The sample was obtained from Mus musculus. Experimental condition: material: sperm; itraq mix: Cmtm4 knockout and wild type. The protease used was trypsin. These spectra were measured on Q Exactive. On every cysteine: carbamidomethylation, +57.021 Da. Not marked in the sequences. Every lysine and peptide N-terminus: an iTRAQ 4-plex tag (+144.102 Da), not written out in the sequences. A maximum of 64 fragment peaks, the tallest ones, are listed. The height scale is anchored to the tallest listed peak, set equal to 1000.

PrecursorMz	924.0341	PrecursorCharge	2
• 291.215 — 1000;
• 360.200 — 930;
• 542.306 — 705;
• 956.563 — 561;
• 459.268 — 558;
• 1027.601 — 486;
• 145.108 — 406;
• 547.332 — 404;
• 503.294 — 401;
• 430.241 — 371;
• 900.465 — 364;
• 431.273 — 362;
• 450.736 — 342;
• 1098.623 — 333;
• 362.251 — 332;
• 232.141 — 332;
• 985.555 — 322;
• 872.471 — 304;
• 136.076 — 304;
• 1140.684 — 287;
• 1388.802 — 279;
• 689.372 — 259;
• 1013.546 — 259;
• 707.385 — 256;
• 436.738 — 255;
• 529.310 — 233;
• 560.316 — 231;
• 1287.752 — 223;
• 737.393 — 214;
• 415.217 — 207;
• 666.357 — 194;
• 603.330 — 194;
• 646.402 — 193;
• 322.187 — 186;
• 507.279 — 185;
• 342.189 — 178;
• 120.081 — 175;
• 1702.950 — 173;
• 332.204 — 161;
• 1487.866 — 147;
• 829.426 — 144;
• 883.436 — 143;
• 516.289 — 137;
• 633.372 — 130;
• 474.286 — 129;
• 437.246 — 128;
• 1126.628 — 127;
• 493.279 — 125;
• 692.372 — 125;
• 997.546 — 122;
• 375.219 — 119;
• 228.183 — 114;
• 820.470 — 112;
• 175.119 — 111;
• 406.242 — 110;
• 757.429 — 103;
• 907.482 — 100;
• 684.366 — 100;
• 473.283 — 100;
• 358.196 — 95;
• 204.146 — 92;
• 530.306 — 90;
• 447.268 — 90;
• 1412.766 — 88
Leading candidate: SQVTFLAPVTRPDK
Confidence: 99%
Modifications: only the fixed ones
Elemental formula: C78[13C]6H139N21[15N]2O23
Calculated monoisotopic mass: 1846.0556 Da
Share of listed intensity explained: 53%
Measured neutral mass: 1846.054 Da
Order taken from the database: P8-R11
Peak labels:
• 291.215 — 1000 y1;
• 360.200 — 930 b2;
• 542.306 — 705 b4-H2O;
• 956.563 — 561 y7;
• 459.268 — 558 b3;
• 1027.601 — 486 y8;
• 145.108 — 406 intact tag;
• 547.332 — 404 unassigned;
• 503.294 — 401 y3;
• 430.241 — 371 unassigned;
• 900.465 — 364 unassigned;
• 431.273 — 362 a3;
• 450.736 — 342 unassigned;
• 1098.623 — 333 unassigned;
• 362.251 — 332 unassigned;
• 232.141 — 332 b1;
• 985.555 — 322 unassigned;
• 872.471 — 304 unassigned;
• 136.076 — 304 unassigned;
• 1140.684 — 287 y9;
• 1388.802 — 279 y11;
• 689.372 — 259 b5-H2O;
• 1013.546 — 259 unassigned;
• 707.385 — 256 b5;
• 436.738 — 255 unassigned;
• 529.310 — 233 unassigned;
• 560.316 — 231 b4;
• 1287.752 — 223 y10;
• 737.393 — 214 unassigned;
• 415.217 — 207 unassigned;
• 666.357 — 194 internal PVTRPD;
• 603.330 — 194 unassigned;
• 646.402 — 193 unassigned;
• 322.187 — 186 unassigned;
• 507.279 — 185 unassigned;
• 342.189 — 178 b2-H2O;
• 120.081 — 175 imm. F;
• 1702.950 — 173 unassigned;
• 332.204 — 161 a2;
• 1487.866 — 147 y12;
• 829.426 — 144 unassigned;
• 883.436 — 143 unassigned;
• 516.289 — 137 unassigned;
• 633.372 — 130 unassigned;
• 474.286 — 129 unassigned;
• 437.246 — 128 unassigned;
• 1126.628 — 127 unassigned;
• 493.279 — 125 unassigned;
• 692.372 — 125 unassigned;
• 997.546 — 122 unassigned;
• 375.219 — 119 unassigned;
• 228.183 — 114 unassigned;
• 820.470 — 112 b6;
• 175.119 — 111 unassigned;
• 406.242 — 110 y2;
• 757.429 — 103 unassigned;
• 907.482 — 100 unassigned;
• 684.366 — 100 unassigned;
• 473.283 — 100 unassigned;
• 358.196 — 95 unassigned;
• 204.146 — 92 a1;
• 530.306 — 90 unassigned;
• 447.268 — 90 unassigned;
• 1412.766 — 88 unassigned